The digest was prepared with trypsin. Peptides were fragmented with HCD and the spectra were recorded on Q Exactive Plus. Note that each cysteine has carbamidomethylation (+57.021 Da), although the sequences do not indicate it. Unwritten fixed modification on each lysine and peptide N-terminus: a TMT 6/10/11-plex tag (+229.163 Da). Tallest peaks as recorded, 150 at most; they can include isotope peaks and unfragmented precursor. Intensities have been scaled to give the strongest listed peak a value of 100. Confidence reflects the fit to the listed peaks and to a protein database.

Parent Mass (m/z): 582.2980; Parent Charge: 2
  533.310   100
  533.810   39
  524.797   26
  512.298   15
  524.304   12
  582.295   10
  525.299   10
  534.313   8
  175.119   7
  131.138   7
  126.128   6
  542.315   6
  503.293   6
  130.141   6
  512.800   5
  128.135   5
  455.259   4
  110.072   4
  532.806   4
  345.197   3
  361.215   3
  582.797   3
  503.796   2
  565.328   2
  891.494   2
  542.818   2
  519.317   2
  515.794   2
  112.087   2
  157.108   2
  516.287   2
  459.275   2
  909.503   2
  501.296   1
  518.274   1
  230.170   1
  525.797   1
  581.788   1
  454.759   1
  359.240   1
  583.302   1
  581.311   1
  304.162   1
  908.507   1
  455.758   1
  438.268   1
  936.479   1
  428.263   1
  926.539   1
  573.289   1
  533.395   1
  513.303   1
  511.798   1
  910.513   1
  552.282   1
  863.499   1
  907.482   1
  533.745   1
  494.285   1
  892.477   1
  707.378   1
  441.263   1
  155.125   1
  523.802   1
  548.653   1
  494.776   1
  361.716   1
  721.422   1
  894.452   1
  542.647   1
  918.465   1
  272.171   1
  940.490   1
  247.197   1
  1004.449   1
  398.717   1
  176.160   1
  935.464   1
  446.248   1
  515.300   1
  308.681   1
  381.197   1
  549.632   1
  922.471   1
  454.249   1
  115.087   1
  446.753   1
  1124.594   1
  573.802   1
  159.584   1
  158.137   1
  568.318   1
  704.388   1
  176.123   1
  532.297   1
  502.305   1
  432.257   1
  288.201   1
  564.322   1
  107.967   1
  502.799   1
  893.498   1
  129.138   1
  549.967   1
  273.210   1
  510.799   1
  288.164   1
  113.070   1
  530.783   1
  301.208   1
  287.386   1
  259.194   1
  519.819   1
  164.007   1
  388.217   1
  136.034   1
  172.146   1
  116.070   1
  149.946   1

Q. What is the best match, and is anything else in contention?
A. DRHS[Phospho]ALR
Confidence: confident

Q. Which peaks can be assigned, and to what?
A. 175.119 [y1], 288.201 [y2], 359.240 [y3], 345.197 [b1], 501.296 [b2], 157.108 [y1-18], 428.263 [y4-98], 565.328 [y5-98], 721.422 [y6-98], 361.215 [y6-98^2+], 707.378 [b4-98], 891.494 [b6-98], 446.248 [b6-98^2+], 533.310 [precursor-98^2+], 573.289 [precursor-18^2+], 582.295 [precursor^2+], 110.072 [imm. H], 112.087 [imm. R-17], 230.170 [cleaved tag], 126.128 [reporter], 128.135 [reporter], 129.138 [reporter], 130.141 [reporter], 131.138 [reporter], 176.123 [y1 iso1], 361.716 [y6-98^2+ iso1], 446.753 [b6-98^2+ iso1], 502.305 [b2 iso1], 533.810 [precursor-98^2+ iso1], 534.313 [precursor-98^2+ iso2], 582.797 [precursor^2+ iso1], 583.302 [precursor^2+ iso2]

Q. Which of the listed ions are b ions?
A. b1 and b2.

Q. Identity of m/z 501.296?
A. m/z 501.296: b2, the first 2 residues (DR), charge 1+.